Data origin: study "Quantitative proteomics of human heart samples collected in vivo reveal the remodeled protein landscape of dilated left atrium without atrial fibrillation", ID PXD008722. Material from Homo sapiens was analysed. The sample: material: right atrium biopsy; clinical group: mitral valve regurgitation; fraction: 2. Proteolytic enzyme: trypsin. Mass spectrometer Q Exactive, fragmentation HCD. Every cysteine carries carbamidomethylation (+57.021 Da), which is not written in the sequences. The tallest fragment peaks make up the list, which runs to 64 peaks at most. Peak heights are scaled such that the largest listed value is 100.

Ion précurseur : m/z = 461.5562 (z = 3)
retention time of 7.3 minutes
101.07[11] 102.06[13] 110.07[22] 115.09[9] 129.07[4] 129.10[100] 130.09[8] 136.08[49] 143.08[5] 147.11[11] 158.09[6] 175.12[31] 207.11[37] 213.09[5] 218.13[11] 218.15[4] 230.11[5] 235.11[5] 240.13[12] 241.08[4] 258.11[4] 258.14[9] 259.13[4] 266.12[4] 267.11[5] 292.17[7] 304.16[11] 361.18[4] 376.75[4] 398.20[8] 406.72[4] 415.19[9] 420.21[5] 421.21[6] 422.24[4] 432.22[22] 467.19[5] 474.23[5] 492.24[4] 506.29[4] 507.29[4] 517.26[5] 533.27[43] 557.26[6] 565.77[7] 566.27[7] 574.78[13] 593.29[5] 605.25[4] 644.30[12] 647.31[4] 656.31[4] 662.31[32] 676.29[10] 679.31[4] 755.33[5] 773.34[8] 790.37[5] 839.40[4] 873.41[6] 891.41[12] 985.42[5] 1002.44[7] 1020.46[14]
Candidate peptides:
1. AYKETQETQER 99%
Theoretical neutral mass: 1381.6474 Da; Share of listed intensity explained: 61%; Cleavages seen: 10 of 10; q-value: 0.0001; Protein match: Translation initiation factor IF-3, mitochondrial (MTIF3, Q9H2K0); Protein's organism: Homo sapiens
Annotation:
mz,ion
101.07,imm. Q
102.06,imm. E
136.08,imm. Y
158.09,y1-NH3+
175.12,y1+
207.11,a2+
230.11,internal TQ
235.11,b2+
240.13,internal KE-H2O
258.11,internal QE
258.14,internal KE
292.17,internal YK
304.16,y2+
361.18,b6++
415.19,y3-NH3+
421.21,internal YKE
432.22,y3+
474.23,b4-H2O+
492.24,b4+
533.27,y4+
565.77,y9-H2O++
566.27,y9-NH3++
574.78,y9++
593.29,b5+
644.30,y5-H2O+
647.31,y10-H2O++
656.31,y10++
662.31,y5+
773.34,y6-NH3+
790.37,y6+
873.41,y7-H2O+
891.41,y7+
1002.44,y8-H2O+
1020.46,y8+